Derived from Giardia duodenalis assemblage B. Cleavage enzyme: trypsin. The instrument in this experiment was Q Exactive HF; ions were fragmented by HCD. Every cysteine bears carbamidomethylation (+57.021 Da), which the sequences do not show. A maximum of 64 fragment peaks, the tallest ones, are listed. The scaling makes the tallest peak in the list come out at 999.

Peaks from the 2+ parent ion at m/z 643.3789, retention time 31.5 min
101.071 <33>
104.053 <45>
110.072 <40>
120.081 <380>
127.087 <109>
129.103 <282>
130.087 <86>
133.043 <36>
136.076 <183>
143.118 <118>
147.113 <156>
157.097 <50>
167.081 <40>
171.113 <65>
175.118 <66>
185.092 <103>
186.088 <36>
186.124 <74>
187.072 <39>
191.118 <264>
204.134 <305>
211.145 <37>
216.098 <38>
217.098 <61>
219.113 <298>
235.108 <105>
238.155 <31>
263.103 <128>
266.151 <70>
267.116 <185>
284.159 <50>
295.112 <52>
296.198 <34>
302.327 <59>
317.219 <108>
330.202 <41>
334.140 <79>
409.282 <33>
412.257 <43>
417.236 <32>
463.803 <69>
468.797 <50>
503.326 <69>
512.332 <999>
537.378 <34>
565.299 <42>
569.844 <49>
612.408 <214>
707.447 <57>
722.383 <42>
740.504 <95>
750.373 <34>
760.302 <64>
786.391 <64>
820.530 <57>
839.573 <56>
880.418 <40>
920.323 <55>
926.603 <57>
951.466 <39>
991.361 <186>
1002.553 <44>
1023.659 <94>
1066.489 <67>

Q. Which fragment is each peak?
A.
147.113 y1
204.134 y2
317.219 y3
612.408 y6
740.504 y7
839.573 y8
926.603 y9
463.803 y9++
1023.659 y10
512.332 y10++
569.844 y11++
263.103 b2
129.103 y1-H2O
130.087 y1-NH3
186.124 y2-H2O
503.326 y10-H2O++
235.108 a2
143.118 internal LG-CO
157.097 internal PS-CO
167.081 internal PS-H2O
171.113 internal LG
185.092 internal PS
266.151 internal PSV-H2O
284.159 internal PSV
296.198 internal PVV
409.282 internal PVVL
412.257 internal PSVK
120.081 imm F

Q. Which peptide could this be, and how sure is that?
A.
1. FDPSVKPVVLGK [confident, 99%]

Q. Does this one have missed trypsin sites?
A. No site was missed.

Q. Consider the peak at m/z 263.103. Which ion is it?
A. That's b2 at m/z 263.103, in other words the first 2 residues (FD), charge 1+.

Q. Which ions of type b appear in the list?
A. b2.

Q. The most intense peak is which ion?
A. The signal at m/z 512.332 corresponds to y10++, namely the last 10 residues (PSVKPVVLGK), charge 2+.